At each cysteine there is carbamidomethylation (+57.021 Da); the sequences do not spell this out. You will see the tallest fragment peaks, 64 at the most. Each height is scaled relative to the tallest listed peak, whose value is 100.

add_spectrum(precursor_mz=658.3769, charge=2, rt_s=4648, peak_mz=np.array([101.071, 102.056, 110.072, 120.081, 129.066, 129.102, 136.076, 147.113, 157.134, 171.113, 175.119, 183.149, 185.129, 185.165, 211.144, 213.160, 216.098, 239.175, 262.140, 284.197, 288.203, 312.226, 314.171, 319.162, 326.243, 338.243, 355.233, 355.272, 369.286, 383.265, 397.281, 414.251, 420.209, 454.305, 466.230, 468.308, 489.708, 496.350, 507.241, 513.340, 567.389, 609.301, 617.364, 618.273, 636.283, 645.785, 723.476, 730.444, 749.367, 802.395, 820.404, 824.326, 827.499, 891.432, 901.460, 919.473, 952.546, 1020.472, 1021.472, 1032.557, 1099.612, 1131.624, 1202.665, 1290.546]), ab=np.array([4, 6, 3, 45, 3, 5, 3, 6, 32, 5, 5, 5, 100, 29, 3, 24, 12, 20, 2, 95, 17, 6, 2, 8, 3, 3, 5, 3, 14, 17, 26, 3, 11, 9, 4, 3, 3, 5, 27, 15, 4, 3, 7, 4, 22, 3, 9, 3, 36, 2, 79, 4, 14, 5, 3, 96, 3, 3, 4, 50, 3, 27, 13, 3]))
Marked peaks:
147.113  y1 +K
262.140  y2 +D
319.162  y3 +G
420.209  y4 +T
507.241  y5 +S
636.283  y6 +E
749.367  y7 +L
820.404  y8 +A
919.473  y9 +V
1032.557  y10 +I
1131.624  y11 +V
1202.665  y12 +A
185.129  b2 +IA
284.197  b3 +V
397.281  b4 +I
496.350  b5 +V
567.389  b6 +A
129.102  y1-18
618.273  y6-18
802.395  y8-18
901.460  y9-18
157.134  a2
369.286  a4
171.113  internal-AV
185.165  internal-VI-28
213.160  internal-VI
312.226  internal-VIV
314.171  internal-ALE
383.265  internal-AVIV
102.056  imm. E
Candidate: IAVIVALESTGDK (99%)
PTMs: none | Calculated monoisotopic mass: 1314.7395 Da | Mass error: -0.2 ppm | Intensity explained: 76% | Bonds covered: 12 of 12 | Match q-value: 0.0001 | Residues the ladder does not order: none

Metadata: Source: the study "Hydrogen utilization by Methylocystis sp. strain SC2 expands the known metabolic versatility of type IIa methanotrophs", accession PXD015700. The sample derives from Methylocystis hydrogenophila. Sample details: strain: SC2; material: cells. Cleavage enzyme: trypsin. Instrument for these spectra: Q Exactive.